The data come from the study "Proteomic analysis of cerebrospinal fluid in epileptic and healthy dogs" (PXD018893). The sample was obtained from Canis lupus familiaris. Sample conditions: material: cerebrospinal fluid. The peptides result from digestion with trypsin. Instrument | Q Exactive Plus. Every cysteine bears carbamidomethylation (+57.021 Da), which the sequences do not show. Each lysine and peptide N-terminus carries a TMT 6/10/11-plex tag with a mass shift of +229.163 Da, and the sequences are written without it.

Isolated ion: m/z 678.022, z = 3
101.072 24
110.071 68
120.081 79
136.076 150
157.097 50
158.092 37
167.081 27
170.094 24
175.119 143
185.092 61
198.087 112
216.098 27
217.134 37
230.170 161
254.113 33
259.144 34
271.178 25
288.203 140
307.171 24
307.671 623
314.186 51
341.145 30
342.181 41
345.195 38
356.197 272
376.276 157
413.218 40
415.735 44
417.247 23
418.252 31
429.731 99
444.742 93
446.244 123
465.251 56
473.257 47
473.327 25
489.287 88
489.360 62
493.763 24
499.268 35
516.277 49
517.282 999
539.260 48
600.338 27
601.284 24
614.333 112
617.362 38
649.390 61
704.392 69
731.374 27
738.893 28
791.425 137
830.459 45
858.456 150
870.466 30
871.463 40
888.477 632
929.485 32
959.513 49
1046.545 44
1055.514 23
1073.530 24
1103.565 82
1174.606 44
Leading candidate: DTAPPFAGSAPSSSLELR
Probability correct: 0.99
Modified residues: only the fixed ones; Theoretical neutral mass: 2031.0476 Da; Backbone bonds with an ion: 15 of 17; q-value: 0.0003; Residues whose order the peaks leave open: P5-F6, S14-L15
Annotation:
| m/z | ion |
|---|---|
| 120.081 | imm(F) |
| 157.097 | internal PS-28 |
| 158.092 | y(1)-17 |
| 167.081 | internal PS-18 |
| 175.119 | y(1) |
| 185.092 | internal PS |
| 198.087 | internal AGS-18 |
| 216.098 | internal AGS |
| 230.170 | cleaved tag |
| 271.178 | y(2)-17 |
| 288.203 | y(2) |
| 342.181 | internal PPF |
| 345.195 | b(1) |
| 413.218 | internal APPF |
| 417.247 | y(3) |
| 418.252 | a(2) |
| 444.742 | y(8)^2+ |
| 446.244 | b(2) |
| 489.287 | a(3) |
| 499.268 | b(3)-18 |
| 517.282 | b(3) |
| 600.338 | y(5)-17 |
| 601.284 | internal PSSSLE |
| 614.333 | b(4) |
| 617.362 | y(5) |
| 704.392 | y(6) |
| 791.425 | y(7) |
| 830.459 | a(6) |
| 858.456 | b(6) |
| 870.466 | y(8)-18 |
| 888.477 | y(8) |
| 929.485 | b(7) |
| 959.513 | y(9) |
| 1046.545 | y(10) |
| 1103.565 | y(11) |
| 1174.606 | y(12) |